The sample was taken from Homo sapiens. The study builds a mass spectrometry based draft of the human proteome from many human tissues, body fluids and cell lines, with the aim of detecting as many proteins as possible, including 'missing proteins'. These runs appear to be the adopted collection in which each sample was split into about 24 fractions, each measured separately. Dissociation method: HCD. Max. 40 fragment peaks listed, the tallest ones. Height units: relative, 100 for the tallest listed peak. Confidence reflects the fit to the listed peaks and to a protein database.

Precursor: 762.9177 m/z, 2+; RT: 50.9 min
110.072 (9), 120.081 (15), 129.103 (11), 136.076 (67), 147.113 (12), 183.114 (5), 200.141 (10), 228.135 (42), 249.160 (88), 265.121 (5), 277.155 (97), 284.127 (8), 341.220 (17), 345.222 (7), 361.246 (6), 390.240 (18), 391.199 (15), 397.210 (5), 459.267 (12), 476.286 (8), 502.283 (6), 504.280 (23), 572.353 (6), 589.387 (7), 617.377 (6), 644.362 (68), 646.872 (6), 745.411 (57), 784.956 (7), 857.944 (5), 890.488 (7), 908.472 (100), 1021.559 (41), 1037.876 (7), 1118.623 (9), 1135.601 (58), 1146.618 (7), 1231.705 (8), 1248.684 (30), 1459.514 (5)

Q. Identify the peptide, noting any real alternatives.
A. LYLNIYTPADLTK
ID confidence: 99%

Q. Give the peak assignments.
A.
147.113,y1
361.246,y3
644.362,y6
745.411,y7
908.472,y8
1021.559,y9
1135.601,y10
1248.684,y11
277.155,b2
390.240,b3
504.280,b4
129.103,y1-H2O
502.283,y9-H2O²⁺
249.160,a2
476.286,a4
200.141,internal LN-CO
228.135,internal LN
265.121,internal YT
284.127,internal PAD
341.220,internal LNI
391.199,internal YLN
397.210,internal PADL
136.076,immonium Y

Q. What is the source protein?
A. Liver carboxylesterase 1 (CES1, P23141), residues 117 to 129 (other genes whose proteins hold it: 1).

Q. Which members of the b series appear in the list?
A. b2, b3 and b4.